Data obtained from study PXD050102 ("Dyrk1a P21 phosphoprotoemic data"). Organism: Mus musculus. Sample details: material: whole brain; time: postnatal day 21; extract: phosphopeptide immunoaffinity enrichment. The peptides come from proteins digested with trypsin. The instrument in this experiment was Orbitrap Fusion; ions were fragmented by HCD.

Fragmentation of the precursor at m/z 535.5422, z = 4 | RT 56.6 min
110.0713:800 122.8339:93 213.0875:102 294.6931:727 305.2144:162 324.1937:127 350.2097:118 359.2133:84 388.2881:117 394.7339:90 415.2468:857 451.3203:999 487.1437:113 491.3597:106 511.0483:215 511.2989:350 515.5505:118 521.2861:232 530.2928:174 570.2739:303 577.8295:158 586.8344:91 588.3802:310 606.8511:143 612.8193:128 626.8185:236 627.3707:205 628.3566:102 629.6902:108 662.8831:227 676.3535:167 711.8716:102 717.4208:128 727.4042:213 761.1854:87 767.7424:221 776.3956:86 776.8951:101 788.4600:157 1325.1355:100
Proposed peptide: [TMTpro]-EGRLS[Phospho]PDIVAEHK[TMTpro] (secure, 99%)
Precursor error: +0.7 ppm
Bonds covered: 8 of 12
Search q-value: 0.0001
From protein: NAD(P)H dehydrogenase [quinone] 1 (Nqo1, Q64669)
Residues: 78-90
Taxon: Mus musculus
Observed mass: 2138.140 Da
Ions assigned: 110.0713 [imm H]; 213.0875 [PD internal]; 294.6931 [y2^2+]; 305.2144 [tag ion]; 324.1937 [b3^2+]; 350.2097 [y3-H2O^2+]; 359.2133 [y3^2+]; 394.7339 [y4^2+]; 415.2468 [b5-H3PO4^2+]; 451.3203 [y1]; 511.0483 [precursor-H3PO4^4+]; 511.2989 [precursor-H3PO4^4+ isotope]; 521.2861 [b7-H3PO4^2+]; 570.2739 [b7^2+]; 577.8295 [b8-H3PO4^2+]; 588.3802 [y2]; 606.8511 [y8^2+]; 626.8185 [b8^2+]; 662.8831 [b10-H3PO4^2+]; 676.3535 [b9^2+]; 711.8716 [b10^2+]; 717.4208 [y3]; 727.4042 [b11-H3PO4^2+]; 776.3956 [b11^2+]; 776.8951 [b11^2+ isotope]; 788.4600 [y4]